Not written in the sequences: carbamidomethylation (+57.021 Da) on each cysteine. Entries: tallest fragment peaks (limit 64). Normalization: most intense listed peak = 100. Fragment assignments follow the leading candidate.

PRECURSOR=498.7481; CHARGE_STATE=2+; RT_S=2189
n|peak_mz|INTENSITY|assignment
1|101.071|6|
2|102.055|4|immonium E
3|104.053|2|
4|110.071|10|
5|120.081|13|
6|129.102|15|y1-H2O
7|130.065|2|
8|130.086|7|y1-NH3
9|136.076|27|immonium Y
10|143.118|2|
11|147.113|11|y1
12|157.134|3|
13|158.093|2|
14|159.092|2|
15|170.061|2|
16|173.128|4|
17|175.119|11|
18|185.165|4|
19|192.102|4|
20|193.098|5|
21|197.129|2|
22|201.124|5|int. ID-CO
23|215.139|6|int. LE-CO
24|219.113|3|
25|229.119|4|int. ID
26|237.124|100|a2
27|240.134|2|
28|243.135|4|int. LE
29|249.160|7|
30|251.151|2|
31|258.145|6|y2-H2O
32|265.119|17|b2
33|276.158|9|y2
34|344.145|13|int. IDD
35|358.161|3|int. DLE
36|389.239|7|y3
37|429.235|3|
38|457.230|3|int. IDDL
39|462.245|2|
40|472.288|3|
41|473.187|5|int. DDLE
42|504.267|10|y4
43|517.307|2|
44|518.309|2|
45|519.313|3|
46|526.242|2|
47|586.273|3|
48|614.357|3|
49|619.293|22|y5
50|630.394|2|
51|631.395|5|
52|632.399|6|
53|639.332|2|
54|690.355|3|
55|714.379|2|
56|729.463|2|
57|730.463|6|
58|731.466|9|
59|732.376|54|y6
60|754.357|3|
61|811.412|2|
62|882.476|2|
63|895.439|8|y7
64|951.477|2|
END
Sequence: TYIDDLEK
P(correct): 99%
Competing matches: none found
Modified residues: none | Precursor mass error: +0.5 ppm | Explained intensity: 69% | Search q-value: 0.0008 | Precursor neutral mass: 995.482 Da

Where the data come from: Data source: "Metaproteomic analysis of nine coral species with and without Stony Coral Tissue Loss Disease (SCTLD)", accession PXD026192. Sample details: organism: Meandrina meandrites; material: coral nubbin (tissue with skeleton). Proteins were cut into peptides with trypsin. The experiment used Orbitrap Fusion Lumos as its mass spectrometer.